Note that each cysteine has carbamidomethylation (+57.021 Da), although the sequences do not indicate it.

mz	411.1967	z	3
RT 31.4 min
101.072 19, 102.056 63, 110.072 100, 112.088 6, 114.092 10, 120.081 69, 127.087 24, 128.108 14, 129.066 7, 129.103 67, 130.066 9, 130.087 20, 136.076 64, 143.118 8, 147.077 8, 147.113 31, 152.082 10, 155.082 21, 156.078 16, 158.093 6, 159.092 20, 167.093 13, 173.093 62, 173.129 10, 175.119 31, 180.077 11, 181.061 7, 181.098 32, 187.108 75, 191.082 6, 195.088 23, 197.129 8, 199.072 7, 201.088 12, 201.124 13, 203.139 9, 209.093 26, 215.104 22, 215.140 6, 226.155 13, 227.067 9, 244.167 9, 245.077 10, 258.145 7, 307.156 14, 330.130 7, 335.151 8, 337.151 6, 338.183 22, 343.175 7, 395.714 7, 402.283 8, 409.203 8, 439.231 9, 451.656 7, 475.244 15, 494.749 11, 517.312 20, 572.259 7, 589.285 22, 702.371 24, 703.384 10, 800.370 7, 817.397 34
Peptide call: AEDVDLNHYR
Confidence: secure, 99%
Modifications: none; Elemental formula: C52H78N16O19; Precursor mass error: +4.3 ppm; Bonds covered: 7 of 9; Specificity: one end was not made by the enzyme; Residues the ladder does not order: A1-E2, D3-V4
Assigned peaks: 102.056 (imm E), 110.072 (imm H), 112.088 (imm R-NH3), 136.076 (imm Y), 158.093 (y1-NH3), 173.093 (a2), 175.119 (y1), 201.088 (b2), 330.130 (int DVD), 338.183 (y2), 343.175 (y5-NH3++), 409.203 (y6++), 475.244 (y3), 572.259 (y4-NH3), 589.285 (y4), 702.371 (y5), 800.370 (y6-NH3), 817.397 (y6)

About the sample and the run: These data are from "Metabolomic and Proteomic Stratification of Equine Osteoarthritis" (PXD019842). Sample: Equus caballus. Sample conditions: material: synovial fluid; extract: ProteoMiner depleted. Protease: trypsin. The instrument in this experiment was Q Exactive.